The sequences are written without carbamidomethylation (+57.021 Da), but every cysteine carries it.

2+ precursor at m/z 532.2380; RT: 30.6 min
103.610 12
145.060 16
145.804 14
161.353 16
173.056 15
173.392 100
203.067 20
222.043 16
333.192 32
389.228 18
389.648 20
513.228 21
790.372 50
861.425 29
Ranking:
1) DSANDDIWK, moderate, 75%
Peak identities:
790.372: y6
333.192: y2
861.425: y7
203.067: b2

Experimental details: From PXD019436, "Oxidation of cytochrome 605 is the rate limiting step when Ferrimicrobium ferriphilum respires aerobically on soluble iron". Organism(s): Ferrimicrobium acidiphilum DSM 19497. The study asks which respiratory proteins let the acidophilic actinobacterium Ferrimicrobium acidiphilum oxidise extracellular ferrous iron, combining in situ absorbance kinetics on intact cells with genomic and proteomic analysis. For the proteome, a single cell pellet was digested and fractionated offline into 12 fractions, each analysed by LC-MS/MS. Sample details: run type: fraction series; strain: DSM 19497; material: cells; fraction: basic reverse phase fraction 02. The digestion used trypsin. Spectra were acquired by HCD fragmentation; the instrument was Orbitrap Fusion.